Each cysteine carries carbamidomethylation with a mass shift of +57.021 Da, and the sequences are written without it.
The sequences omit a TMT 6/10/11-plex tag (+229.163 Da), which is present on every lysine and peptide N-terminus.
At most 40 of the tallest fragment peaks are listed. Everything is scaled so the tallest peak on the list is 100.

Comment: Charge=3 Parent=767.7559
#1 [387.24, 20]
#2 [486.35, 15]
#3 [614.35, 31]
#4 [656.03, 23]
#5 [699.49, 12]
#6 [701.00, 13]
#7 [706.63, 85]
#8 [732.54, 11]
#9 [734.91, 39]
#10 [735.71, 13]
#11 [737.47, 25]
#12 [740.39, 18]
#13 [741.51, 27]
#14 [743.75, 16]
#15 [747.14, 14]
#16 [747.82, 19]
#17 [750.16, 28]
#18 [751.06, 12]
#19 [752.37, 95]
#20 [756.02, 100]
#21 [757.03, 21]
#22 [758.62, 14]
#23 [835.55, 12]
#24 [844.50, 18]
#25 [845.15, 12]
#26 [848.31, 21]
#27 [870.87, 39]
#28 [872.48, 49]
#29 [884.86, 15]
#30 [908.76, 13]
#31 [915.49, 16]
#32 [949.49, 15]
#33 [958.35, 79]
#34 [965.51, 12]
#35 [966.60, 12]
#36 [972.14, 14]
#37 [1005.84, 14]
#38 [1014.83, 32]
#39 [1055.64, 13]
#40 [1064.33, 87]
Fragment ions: y3 at 387.24, y4 at 486.35, y5 at 614.35, b11-H2O^2+ at 656.03, b5 at 699.49, b12-H2O^2+ at 706.63, b13-H2O^2+ at 734.91, b13^2+ at 743.75, y14^2+ at 758.62, b15-H2O^2+ at 835.55, b15^2+ at 844.50, y8 at 872.48, b16^2+ at 908.76, b7 at 915.49, b17^2+ at 958.35, b18^2+ at 1014.83, b19^2+ at 1064.33
Matches:
1. GELVASEIQATTGNSQVLVR | 90%
Formula: C95[13C]4H170N27[15N]O34 | Precursor mass error: -3.5 ppm | Share of listed intensity explained: 50% | Bonds covered: 10 of 19 | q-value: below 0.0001

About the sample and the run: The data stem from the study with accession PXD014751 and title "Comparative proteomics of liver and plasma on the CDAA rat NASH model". Sample source (organism): Rattus norvegicus. Sample conditions: strain: Han Wistar (RjHan:WI); time: 12 weeks on diet; diet: CDAA and CSAA animals mixed in one TMT plex. Digestion protease: trypsin. Which instrument and fragmentation? Orbitrap Fusion Lumos and CID. MS2 resolution: low (0.5 m/z tolerance).